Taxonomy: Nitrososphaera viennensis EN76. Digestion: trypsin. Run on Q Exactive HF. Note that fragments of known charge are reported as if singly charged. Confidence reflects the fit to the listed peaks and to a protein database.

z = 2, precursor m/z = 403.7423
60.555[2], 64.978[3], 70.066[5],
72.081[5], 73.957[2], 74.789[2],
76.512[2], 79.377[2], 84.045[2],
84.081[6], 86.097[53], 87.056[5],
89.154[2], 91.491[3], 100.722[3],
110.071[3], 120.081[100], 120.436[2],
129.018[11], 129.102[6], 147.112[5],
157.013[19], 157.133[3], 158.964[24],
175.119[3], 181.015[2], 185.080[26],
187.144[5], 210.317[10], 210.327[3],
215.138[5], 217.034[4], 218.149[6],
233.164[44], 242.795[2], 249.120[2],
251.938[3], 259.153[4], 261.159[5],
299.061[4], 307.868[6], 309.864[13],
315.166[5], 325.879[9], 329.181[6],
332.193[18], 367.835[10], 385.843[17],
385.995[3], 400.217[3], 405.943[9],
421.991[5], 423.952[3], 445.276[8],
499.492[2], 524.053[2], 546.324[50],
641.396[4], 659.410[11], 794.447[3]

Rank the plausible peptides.
  FLTLNAK - 0.99

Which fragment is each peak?
84.08 imm(K-NH3)
86.10 imm(L/I)
87.06 imm(N)
120.08 imm(F)
129.10 y1-H2O
147.11 y1
187.14 internal LT-CO
215.14 internal LT
218.15 y2
233.16 a2
261.16 b2
315.17 y3-NH3
329.18 internal TLN
332.19 y3
400.22 internal TLNA
445.28 y4
546.32 y5
641.40 y6-H2O
659.41 y6

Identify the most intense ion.
Identity of m/z 120.081: imm(F) - the immonium ion of phenylalanine.